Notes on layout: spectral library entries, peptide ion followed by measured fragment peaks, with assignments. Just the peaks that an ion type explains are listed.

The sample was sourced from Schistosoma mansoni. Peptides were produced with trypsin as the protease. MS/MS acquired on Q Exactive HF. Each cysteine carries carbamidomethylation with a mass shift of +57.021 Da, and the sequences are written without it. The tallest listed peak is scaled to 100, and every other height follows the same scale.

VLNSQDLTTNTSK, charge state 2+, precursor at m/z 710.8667
[879.4443,100] y8;
[185.1646,89] a2;
[651.3268,73] y6;
[213.1594,45] b2;
[550.2847,36] y5;
[1190.5601,35] y11-H2O;
[764.4161,35] y7;
[1094.5342,29] y10;
[129.1021,21] y1-H2O;
[101.0710,17] immonium Q
Match confidence: confident, 99%

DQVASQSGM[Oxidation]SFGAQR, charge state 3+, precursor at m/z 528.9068
[244.0923,100] b2;
[665.3348,87] y6;
[431.2350,81] y4;
[120.0806,58] immonium F;
[175.1186,40] y1;
[892.4281,34] y9-CH4SO;
[578.3043,31] y5;
[805.3936,23] y8-CH4SO;
[343.1596,23] b3;
[227.0654,18] b2-NH3;
[216.0974,17] a2;
[956.4186,15] y9;
[129.0658,12] int GA;
[171.1123,9] int VA;
[748.3728,9] y7-CH4SO;
[303.1775,8] y2;
[647.3220,8] y6-H2O;
[286.1504,7] y2-NH3
Match confidence: confident, 99%

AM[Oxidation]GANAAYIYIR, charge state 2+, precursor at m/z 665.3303
[1111.5864,100] y10;
[983.5277,46] y8;
[798.4484,38] y6;
[727.4117,29] y5;
[869.4876,28] y7;
[175.1187,20] y1;
[276.1007,14] b3;
[155.0810,12] b2-CH4SO;
[219.0791,11] b2;
[451.2665,11] y3;
[1054.5625,8] y9;
[564.3479,8] y4;
[136.0749,5] immonium Y
Match confidence: confident, 99%

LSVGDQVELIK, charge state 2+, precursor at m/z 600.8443
[86.0967,100] immonium L/I;
[901.5013,80] y8;
[201.1233,20] b2;
[147.1126,19] y1;
[84.0814,18] immonium K-NH3;
[129.1021,16] y1-H2O;
[173.1280,15] a2;
[1000.5702,15] y9;
[502.3255,9] y4;
[84.0448,7] immonium E-H2O;
[373.2787,7] y3;
[102.0554,6] immonium E;
[130.0864,6] y1-NH3
Match confidence: confident, 99%

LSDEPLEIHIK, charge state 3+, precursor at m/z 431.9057
[849.5130,100] y7;
[639.3790,68] y5;
[129.1020,59] y1-H2O;
[752.4656,50] y6;
[110.0714,46] immonium H;
[147.1125,41] y1;
[397.2560,41] y3;
[102.0550,39] immonium E;
[590.3310,36] int PLEIH;
[510.3411,36] y4;
[130.0860,31] y1-NH3;
[493.2748,30] int LEIH;
[173.1277,21] a2;
[703.4146,19] int PLEIHI;
[201.1229,16] b2
Match confidence: confident, 99%